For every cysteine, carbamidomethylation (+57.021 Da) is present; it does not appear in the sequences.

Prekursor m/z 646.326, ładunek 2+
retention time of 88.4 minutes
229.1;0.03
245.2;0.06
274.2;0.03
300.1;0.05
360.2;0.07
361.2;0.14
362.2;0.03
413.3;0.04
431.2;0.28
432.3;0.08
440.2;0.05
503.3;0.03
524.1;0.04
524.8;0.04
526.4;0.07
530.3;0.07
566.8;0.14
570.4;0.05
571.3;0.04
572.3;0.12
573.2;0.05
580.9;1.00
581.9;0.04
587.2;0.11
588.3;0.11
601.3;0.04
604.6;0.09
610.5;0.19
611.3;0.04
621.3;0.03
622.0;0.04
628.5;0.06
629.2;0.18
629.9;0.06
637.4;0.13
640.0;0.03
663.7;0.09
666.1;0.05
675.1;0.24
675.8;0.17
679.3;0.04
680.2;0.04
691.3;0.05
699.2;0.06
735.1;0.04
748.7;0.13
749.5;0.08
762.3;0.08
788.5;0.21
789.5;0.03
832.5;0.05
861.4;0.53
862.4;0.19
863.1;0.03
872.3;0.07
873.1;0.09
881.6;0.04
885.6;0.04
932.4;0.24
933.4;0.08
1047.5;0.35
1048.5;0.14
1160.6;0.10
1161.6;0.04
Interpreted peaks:
245.2,y2
300.1,a3
360.2,y3
413.3,y4-H2O
431.2,y4
432.3,y4 iso1
530.3,y5
601.3,y6
637.4,precursor-H2O(2+)
691.3,b6
762.3,b7
861.4,b8
862.4,b8 iso1
932.4,b9
933.4,b9 iso1
1047.5,b10
1048.5,b10 iso1
1160.6,b11
1161.6,b11 iso1
Shortlist:
  VLDDTM[+15.9949]AVADIL | near certain, 99%
Monoisotopic mass: 1290.6377 Da
Intensity explained: 38%
Bonds covered: 6 of 11
Source protein: Adenylosuccinate synthetase (purA, P0A7D6)
Position in protein: 187-198
Residues whose order the peaks leave open: V1-M6

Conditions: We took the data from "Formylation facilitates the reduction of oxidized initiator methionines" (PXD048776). Origin (species): Escherichia coli. Conditions of this sample: method: C18 nanoLC, Orbitrap Fusion Lumos, positive mode, DDA CID. The proteins had been digested by trypsin. Fragmentation was carried out by CID. Expect fragment mass errors of up to 0.5 m/z.